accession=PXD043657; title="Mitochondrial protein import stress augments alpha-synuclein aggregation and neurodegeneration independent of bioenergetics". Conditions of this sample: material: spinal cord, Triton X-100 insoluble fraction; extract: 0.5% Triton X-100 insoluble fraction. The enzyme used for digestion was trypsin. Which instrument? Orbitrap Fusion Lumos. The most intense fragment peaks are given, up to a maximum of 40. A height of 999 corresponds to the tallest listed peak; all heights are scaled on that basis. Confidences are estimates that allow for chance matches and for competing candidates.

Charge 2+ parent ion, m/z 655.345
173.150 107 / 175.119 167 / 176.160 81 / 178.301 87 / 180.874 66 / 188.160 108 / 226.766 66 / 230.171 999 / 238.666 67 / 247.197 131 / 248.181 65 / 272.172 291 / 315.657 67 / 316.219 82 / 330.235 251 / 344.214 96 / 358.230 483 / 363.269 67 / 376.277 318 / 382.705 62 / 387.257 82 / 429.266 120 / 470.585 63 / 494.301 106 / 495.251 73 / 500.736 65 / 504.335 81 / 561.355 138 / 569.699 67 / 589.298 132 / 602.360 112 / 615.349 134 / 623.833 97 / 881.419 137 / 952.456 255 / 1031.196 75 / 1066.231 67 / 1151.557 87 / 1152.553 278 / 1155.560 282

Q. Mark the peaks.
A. 376.277: y1, 504.335: y2, 561.355: y3, 881.419: y5, 952.456: y6, 358.230: b1, 429.266: b2, 589.298: b3, 330.235: a1, 230.171: intact tag

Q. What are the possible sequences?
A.
  (tmt)-QAC(cam)C(cam)GQK(tmt) - almost certain

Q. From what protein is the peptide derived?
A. Keratin associated protein 10-32 (Krtap10-32, A0A1W2P860), residues 271 to 277; the same sequence is also encoded elsewhere (other genes: 13).

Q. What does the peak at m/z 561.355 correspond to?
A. The signal at m/z 561.355 corresponds to y3, namely the last 3 residues (GQK), charge 1+.